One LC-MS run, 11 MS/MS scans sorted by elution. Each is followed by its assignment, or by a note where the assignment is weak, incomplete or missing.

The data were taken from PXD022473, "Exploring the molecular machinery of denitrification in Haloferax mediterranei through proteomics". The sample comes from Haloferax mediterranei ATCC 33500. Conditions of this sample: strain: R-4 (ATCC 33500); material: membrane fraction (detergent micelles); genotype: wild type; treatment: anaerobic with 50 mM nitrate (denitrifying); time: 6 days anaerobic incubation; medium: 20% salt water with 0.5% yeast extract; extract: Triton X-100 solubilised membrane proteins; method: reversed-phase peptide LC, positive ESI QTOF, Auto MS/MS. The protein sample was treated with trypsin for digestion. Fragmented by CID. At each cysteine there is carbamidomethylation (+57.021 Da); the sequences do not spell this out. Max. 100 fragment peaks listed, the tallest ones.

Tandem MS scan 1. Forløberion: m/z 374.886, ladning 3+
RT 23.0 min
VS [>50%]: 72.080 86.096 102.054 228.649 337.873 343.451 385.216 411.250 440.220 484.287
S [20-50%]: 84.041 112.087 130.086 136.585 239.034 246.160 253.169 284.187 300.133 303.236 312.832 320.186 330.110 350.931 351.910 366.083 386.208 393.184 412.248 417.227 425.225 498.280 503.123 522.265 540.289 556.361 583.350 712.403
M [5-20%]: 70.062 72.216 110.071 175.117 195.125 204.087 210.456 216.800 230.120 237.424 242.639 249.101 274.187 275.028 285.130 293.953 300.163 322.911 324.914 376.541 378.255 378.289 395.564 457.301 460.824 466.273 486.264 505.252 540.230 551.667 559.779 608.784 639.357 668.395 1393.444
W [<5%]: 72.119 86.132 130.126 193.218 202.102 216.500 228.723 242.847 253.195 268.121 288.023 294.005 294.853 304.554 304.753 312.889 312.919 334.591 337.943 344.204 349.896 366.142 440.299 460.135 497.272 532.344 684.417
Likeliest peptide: IRDVVEHVR
Chance of being right: 0.99
Other contenders: none close
Modified residues: none
Calculated mass: 1121.6305 Da
Organism: Haloferax mediterranei
Measured neutral mass: 1121.636 Da
Order taken from the database: I1-D3
Marked peaks: 175.117 = y(1), 274.187 = y(2), 411.250 = y(3), 540.289 = y(4), 639.357 = y(5), 320.186 = y(5) 2+, 385.216 = b(3), 484.287 = b(4), 583.350 = b(5), 712.403 = b(6), 425.225 = b(7) 2+, 253.169 = b(2)-NH3, 466.273 = b(4)-H2O, 72.080 = immonium V, 86.096 = immonium L/I, 102.054 = immonium E, 110.071 = immonium H, 112.087 = immonium R-NH3

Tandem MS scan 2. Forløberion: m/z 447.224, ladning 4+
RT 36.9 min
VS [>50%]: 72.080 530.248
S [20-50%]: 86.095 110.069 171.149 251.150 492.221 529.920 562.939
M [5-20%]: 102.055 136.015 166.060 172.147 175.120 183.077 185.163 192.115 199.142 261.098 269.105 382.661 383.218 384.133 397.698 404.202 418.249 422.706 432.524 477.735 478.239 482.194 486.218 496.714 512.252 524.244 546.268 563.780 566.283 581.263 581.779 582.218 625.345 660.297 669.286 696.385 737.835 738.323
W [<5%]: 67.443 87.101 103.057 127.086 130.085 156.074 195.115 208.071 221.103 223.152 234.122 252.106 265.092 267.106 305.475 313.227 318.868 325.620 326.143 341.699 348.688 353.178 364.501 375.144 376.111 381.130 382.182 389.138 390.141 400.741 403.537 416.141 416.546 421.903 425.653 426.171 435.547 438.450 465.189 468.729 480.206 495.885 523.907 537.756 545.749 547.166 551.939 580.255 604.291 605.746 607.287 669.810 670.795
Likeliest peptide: VVLHMDHEEAIEHAR
Chance of being right: 0.99
Other contenders: none close
Modified residues: none
Calculated mass: 1784.8628 Da
Organism: Haloferax mediterranei
Measured neutral mass: 1784.867 Da
Order taken from the database: M5-D6, H13-A14
Marked peaks: 175.120 = y(1), 383.218 = y(3), 512.252 = y(4), 625.345 = y(5), 696.385 = y(6), 348.688 = y(6) 2+, 477.735 = y(8) 2+, 546.268 = y(9) 2+, 669.286 = y(11) 2+, 737.835 = y(12) 2+, 492.221 = y(12) 3+, 529.920 = y(13) 3+, 562.939 = y(14) 3+, 199.142 = b(2), 545.749 = b(9) 2+, 581.263 = b(10) 2+, 404.202 = y(7)-H2O 2+, 468.729 = y(8)-H2O 2+, 537.756 = y(9)-NH3 2+, 660.297 = y(11)-H2O 2+, 171.149 = a(2), 251.150 = LH internal, 269.105 = HM internal, 384.133 = HMD internal, 72.080 = immonium V, 86.095 = immonium L/I, 102.055 = immonium E, 110.069 = immonium H

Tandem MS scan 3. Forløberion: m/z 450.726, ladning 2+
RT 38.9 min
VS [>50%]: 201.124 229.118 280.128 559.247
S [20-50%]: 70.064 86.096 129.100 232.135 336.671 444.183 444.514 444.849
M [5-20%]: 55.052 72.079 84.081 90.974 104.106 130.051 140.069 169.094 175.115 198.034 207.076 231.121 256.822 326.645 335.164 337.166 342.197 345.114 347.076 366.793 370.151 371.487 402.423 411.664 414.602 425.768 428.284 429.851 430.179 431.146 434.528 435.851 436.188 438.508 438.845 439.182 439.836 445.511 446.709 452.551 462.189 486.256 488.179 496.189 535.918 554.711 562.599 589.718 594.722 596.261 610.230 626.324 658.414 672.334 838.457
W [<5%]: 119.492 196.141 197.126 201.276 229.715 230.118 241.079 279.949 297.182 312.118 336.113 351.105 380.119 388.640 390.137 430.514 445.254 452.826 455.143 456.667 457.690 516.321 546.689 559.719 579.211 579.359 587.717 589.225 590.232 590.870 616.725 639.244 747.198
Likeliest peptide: DLLPDDGR
Chance of being right: 0.60
Other contenders: none close
Measured neutral mass: 899.437 Da
Marked peaks: 462.189 = y(4), 559.247 = y(5), 280.128 = y(5) 2+, 672.334 = y(6), 336.671 = y(6) 2+, 229.118 = b(2), 342.197 = b(3), 444.183 = y(4)-H2O, 201.124 = a(2), 70.064 = immonium P, 86.096 = immonium L/I

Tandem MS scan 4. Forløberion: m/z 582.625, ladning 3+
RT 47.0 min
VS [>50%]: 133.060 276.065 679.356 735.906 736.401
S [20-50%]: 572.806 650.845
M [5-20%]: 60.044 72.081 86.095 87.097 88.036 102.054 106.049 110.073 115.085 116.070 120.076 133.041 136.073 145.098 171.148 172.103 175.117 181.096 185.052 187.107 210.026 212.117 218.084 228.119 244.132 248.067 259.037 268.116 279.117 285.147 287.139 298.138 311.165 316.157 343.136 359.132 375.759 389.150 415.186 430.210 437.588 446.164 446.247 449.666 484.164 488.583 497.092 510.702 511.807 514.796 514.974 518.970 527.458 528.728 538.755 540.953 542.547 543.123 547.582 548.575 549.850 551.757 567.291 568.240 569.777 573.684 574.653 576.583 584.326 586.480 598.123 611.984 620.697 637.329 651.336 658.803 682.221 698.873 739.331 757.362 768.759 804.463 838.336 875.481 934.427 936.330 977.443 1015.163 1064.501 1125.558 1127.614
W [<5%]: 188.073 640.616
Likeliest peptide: DCLGGVVVEGENSRVR
Chance of being right: 0.90
Other contenders: none close
Modified residues: only the fixed ones
Calculated mass: 1744.8526 Da
Organism: Haloferax mediterranei
Measured neutral mass: 1744.853 Da
Order taken from the database: D1-C2, G5-V6, V7-V15
Marked peaks: 175.117 = y(1), 572.806 = y(10) 2+, 650.845 = y(12) 2+, 679.356 = y(13) 2+, 735.906 = y(14) 2+, 276.065 = b(2), 389.150 = b(3), 446.164 = b(4), 248.067 = a(2), 60.044 = immonium S, 72.081 = immonium V, 86.095 = immonium L/I, 102.054 = immonium E, 133.041 = immonium C(cam), 736.401 = y(14) 2+ M+1

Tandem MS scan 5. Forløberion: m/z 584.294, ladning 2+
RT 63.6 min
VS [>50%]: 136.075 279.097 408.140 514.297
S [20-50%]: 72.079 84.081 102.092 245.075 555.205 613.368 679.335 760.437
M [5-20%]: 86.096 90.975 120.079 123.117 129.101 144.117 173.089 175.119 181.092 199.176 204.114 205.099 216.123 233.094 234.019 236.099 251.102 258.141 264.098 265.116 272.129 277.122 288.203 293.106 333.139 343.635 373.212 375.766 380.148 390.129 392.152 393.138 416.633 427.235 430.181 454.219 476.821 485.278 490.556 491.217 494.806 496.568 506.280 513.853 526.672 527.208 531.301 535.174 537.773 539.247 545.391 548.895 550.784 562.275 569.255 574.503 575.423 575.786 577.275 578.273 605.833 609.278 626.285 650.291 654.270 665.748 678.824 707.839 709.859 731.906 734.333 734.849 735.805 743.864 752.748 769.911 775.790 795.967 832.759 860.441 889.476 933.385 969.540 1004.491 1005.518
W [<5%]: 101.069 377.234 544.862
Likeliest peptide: YDEFVPELR
Chance of being right: 0.90
Other contenders: none close
Modified residues: none
Calculated mass: 1166.5608 Da
Organism: Haloferax mediterranei
Measured neutral mass: 1166.573 Da
Order taken from the database: P6-E7
Marked peaks: 175.119 = y(1), 288.203 = y(2), 514.297 = y(4), 613.368 = y(5), 760.437 = y(6), 889.476 = y(7), 1004.491 = y(8), 279.097 = b(2), 408.140 = b(3), 555.205 = b(4), 654.270 = b(5), 390.129 = b(3)-H2O, 251.102 = a(2), 380.148 = a(3), 626.285 = a(5), 245.075 = DE internal, 72.079 = immonium V, 86.096 = immonium L/I, 120.079 = immonium F, 136.075 = immonium Y

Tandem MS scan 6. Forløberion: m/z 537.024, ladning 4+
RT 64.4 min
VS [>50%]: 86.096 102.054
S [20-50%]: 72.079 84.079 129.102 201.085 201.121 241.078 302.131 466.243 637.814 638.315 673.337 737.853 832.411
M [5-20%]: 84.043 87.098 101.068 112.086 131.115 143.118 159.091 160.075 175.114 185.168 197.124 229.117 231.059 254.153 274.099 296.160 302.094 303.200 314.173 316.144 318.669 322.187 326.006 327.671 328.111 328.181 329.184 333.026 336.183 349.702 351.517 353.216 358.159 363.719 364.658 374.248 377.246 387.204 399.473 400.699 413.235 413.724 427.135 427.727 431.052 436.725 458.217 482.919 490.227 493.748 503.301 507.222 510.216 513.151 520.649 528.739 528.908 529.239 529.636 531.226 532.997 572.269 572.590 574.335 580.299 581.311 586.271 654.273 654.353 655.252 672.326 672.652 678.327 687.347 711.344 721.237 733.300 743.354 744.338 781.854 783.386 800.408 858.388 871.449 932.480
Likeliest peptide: IKTAEQEADDIVEEAEAKR
Chance of being right: 0.99
Other contenders: none close
Modified residues: none
Calculated mass: 2144.0597 Da
Organism: Haloferax mediterranei
Measured neutral mass: 2144.067 Da
Order taken from the database: I1-Q6, D10-I11, A17-R19
Marked peaks: 374.248 = y(3), 503.301 = y(4), 574.335 = y(5), 832.411 = y(7), 466.243 = y(8) 2+, 580.299 = y(10) 2+, 387.204 = y(10) 3+, 637.814 = y(11) 2+, 673.337 = y(12) 2+, 737.853 = y(13) 2+, 800.408 = b(7), 871.449 = b(8), 493.748 = b(9) 2+, 654.353 = b(6)-NH3, 327.671 = b(6)-NH3 2+, 783.386 = b(7)-NH3, 302.131 = TAE internal, 358.159 = VEE internal, 72.079 = immonium V, 84.043 = immonium E-H2O, 86.096 = immonium L/I, 102.054 = immonium E, 112.086 = immonium R-NH3, 87.098 = immonium L/I M+1, 638.315 = y(11) 2+ M+1

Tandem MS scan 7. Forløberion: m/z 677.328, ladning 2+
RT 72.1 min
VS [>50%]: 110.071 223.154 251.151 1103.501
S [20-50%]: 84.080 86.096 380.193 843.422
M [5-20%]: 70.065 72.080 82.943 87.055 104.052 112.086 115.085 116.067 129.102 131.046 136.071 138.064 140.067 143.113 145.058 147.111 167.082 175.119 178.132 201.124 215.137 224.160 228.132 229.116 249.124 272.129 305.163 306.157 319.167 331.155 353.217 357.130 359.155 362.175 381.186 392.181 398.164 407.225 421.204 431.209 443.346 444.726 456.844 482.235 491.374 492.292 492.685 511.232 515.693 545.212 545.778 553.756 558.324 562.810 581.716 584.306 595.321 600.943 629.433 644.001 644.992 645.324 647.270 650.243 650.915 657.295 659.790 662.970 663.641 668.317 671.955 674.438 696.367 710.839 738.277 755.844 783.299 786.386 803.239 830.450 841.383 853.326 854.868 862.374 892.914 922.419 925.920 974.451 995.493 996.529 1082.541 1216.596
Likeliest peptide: HIEMGMYGIFR
Chance of being right: 0.99
Other contenders: none close
Modified residues: none
Calculated mass: 1352.6369 Da
Organism: Haloferax mediterranei
Measured neutral mass: 1352.641 Da
Order taken from the database: M6-Y7, G8-F10
Marked peaks: 175.119 = y(1), 492.292 = y(4), 786.386 = y(6), 843.422 = y(7), 974.451 = y(8), 1103.501 = y(9), 1216.596 = y(10), 251.151 = b(2), 380.193 = b(3), 511.232 = b(4), 305.163 = y(2)-NH3, 362.175 = b(3)-H2O, 223.154 = a(2), 668.317 = precursor-H2O 2+, 86.096 = immonium L/I, 104.052 = immonium M, 110.071 = immonium H, 112.086 = immonium R-NH3

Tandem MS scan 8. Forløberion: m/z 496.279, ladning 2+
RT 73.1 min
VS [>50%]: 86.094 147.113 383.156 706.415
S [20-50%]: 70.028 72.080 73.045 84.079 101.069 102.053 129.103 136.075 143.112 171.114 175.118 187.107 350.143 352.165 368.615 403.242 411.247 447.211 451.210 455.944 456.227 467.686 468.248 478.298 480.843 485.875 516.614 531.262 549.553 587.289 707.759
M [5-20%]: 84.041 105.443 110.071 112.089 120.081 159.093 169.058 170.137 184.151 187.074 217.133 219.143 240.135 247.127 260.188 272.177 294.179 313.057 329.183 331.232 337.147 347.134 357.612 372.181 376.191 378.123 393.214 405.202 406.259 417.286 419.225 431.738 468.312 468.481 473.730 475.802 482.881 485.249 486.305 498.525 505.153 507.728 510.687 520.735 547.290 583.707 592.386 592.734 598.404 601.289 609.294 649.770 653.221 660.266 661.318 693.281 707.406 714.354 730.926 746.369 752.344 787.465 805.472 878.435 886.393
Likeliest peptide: EGVDLFAIK
Chance of being right: 0.95
Other contenders: none close
Modified residues: none
Calculated mass: 990.5386 Da
Organism: Haloferax mediterranei
Measured neutral mass: 990.543 Da
Order taken from the database: E1-G2, D4-L5, A7-I8
Marked peaks: 147.113 = y(1), 331.232 = y(3), 478.298 = y(4), 706.415 = y(6), 805.472 = y(7), 403.242 = y(7) 2+, 187.074 = b(2), 661.318 = b(6), 129.103 = y(1)-H2O, 787.465 = y(7)-H2O, 169.058 = b(2)-H2O, 383.156 = b(4)-H2O, 714.354 = b(7)-H2O, 72.080 = immonium V, 86.094 = immonium L/I, 120.081 = immonium F

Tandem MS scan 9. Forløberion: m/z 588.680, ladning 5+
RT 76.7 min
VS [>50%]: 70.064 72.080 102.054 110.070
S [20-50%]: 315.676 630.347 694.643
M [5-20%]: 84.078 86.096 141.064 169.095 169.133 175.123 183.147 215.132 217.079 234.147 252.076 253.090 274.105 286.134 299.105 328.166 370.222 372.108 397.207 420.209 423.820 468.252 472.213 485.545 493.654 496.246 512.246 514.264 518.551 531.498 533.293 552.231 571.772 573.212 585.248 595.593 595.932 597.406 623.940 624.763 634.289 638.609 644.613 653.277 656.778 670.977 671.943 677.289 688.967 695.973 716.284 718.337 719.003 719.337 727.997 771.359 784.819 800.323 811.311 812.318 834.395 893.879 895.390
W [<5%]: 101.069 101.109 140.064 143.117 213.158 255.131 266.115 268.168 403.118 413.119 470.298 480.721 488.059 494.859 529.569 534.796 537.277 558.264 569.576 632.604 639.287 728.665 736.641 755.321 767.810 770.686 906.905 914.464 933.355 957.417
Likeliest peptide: HDLSMTDMHTYVHPFTPAVEPLGESK
Chance of being right: 0.90
Other contenders: none close
Modified residues: none
Calculated mass: 2938.3630 Da
Organism: Haloferax mediterranei
Measured neutral mass: 2938.364 Da
Order taken from the database: H1-D2, L3-D7, M8-T10, Y11-H13, P14-F15, V19-E20, G23-E24, S25-K26
Marked peaks: 234.147 = y(2), 420.209 = y(4), 533.293 = y(5), 630.347 = y(6), 315.676 = y(6) 2+, 253.090 = b(2), 800.323 = b(7), 585.248 = b(10) 2+, 784.819 = b(13) 2+, 906.905 = b(15) 2+, 957.417 = b(16) 2+, 638.609 = b(16) 3+, 670.977 = b(17) 3+, 694.643 = b(18) 3+, 770.686 = b(20) 3+, 268.168 = PAV internal, 274.105 = GES internal, 397.207 = PAVE internal, 514.264 = PFTPA internal, 70.064 = immonium P, 72.080 = immonium V, 86.096 = immonium L/I, 101.109 = immonium K, 102.054 = immonium E, 110.070 = immonium H

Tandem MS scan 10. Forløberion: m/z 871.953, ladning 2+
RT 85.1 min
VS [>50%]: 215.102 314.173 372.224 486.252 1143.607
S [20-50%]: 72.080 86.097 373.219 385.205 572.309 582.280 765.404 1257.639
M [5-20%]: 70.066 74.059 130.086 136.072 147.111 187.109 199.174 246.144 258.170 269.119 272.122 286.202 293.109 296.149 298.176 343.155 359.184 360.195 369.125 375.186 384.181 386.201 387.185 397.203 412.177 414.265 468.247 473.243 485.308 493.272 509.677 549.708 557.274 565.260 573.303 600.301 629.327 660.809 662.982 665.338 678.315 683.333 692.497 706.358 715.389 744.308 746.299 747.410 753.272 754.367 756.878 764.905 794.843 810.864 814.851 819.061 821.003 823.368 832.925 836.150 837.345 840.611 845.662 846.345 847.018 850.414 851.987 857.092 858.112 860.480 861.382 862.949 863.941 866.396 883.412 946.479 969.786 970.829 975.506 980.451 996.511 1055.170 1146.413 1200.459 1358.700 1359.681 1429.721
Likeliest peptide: DVVATNPADIFDLPQK
Chance of being right: 0.99
Other contenders: none close
Modified residues: none
Calculated mass: 1741.8887 Da
Organism: Haloferax mediterranei
Measured neutral mass: 1741.891 Da
Order taken from the database: D1-V2, P7-A8, F11-D12, P14-Q15
Marked peaks: 147.111 = y(1), 372.224 = y(3), 485.308 = y(4), 747.410 = y(6), 860.480 = y(7), 975.506 = y(8), 1143.607 = y(10), 572.309 = y(10) 2+, 1257.639 = y(11), 629.327 = y(11) 2+, 1358.700 = y(12), 1429.721 = y(13), 764.905 = y(14) 2+, 215.102 = b(2), 314.173 = b(3), 385.205 = b(4), 486.252 = b(5), 600.301 = b(6), 883.412 = b(9), 996.511 = b(10), 130.086 = y(1)-NH3, 706.358 = y(13)-H2O 2+, 468.247 = b(5)-H2O, 582.280 = b(6)-H2O, 866.396 = b(9)-NH3, 187.109 = a(2), 862.949 = precursor-H2O 2+, 386.201 = VATN internal, 70.066 = immonium P, 72.080 = immonium V, 74.059 = immonium T, 86.097 = immonium L/I, 765.404 = y(14) 2+ M+1

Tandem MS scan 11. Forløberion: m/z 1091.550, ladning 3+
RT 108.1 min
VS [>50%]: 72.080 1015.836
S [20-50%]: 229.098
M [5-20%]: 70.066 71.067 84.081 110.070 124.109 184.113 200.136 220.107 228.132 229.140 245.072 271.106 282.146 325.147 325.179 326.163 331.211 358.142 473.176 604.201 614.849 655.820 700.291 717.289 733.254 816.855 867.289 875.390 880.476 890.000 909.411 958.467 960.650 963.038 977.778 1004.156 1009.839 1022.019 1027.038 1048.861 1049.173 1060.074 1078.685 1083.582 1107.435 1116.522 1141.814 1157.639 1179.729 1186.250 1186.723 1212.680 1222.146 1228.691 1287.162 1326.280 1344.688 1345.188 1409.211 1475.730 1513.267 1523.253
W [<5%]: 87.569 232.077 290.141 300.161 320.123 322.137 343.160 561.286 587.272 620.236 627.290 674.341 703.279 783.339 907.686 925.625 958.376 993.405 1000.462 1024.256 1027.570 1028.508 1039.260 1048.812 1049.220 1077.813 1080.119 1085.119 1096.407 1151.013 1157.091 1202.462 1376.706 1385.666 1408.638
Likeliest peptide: AGVPMEDMEFIQFHPTTLPSTGVLITEGVR
Chance of being right: 0.90
Other contenders: none close
Modified residues: none
Calculated mass: 3271.6257 Da
Organism: Haloferax mediterranei
Measured neutral mass: 3271.628 Da
Order taken from the database: A1-G2, M8-F10, F13-H14, P15-L18, P19-I25, T26-E27, G28-R30
Marked peaks: 331.211 = y(3), 561.286 = y(5), 1228.691 = y(12), 614.849 = y(12) 2+, 963.038 = y(18) 2+, 1027.038 = y(19) 2+, 1083.582 = y(20) 2+, 1287.162 = y(23) 2+, 1344.688 = y(24) 2+, 1409.211 = y(25) 2+, 1523.253 = y(27) 2+, 1015.836 = y(27) 3+, 1048.861 = y(28) 3+, 228.132 = b(3), 325.179 = b(4), 700.291 = b(7), 1107.435 = b(10), 816.855 = b(14) 2+, 1027.570 = y(10)-NH3, 880.476 = y(17)-H2O 2+, 200.136 = a(3), 343.160 = PSTG internal, 358.142 = PME internal, 733.254 = PMEDME internal, 70.066 = immonium P, 72.080 = immonium V, 110.070 = immonium H, 1345.188 = y(24) 2+ M+1